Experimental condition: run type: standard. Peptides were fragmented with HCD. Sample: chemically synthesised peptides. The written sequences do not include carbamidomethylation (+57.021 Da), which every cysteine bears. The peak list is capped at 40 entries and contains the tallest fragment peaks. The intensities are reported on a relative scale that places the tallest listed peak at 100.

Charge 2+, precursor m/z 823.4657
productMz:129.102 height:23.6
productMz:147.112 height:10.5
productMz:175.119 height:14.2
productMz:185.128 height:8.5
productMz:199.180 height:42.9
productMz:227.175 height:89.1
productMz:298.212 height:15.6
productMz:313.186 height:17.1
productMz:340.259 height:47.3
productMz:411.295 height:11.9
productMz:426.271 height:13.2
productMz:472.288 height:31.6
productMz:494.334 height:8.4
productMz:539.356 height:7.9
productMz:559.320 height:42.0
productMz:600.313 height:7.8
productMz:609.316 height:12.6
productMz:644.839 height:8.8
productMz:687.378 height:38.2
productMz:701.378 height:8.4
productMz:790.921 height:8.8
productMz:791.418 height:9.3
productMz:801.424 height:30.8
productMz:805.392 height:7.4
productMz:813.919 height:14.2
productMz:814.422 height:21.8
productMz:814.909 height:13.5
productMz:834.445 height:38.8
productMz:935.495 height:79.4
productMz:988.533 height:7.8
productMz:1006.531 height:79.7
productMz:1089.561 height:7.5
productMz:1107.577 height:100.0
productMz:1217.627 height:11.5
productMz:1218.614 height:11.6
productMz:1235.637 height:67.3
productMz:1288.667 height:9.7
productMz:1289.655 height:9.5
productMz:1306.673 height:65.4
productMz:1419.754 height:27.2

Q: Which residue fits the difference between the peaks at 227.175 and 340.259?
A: Taking the difference yields 113.084, in agreement with leucine or isoleucine (L/I), residue mass 113.084.

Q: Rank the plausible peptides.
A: ILLAQTATFQSPSLR (prob. 0.99)

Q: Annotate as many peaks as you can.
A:
175.119,y1
185.128,LA internal
199.180,a2
227.175,b2
298.212,LLA internal
313.186,LAQ internal
340.259,b3
411.295,b4
426.271,LLAQ internal
472.288,y4
539.356,b5
559.320,y5
609.316,y11-18^2
644.839,y12-18^2
687.378,y6
701.378,y13-18^2
834.445,y7
935.495,y8
1006.531,y9
1089.561,y10-18
1107.577,y10
1217.627,y11-18
1218.614,y11-17
1235.637,y11
1288.667,y12-18
1289.655,y12-17
1306.673,y12
1419.754,y13

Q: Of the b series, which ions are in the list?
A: b2, b3, b4 and b5.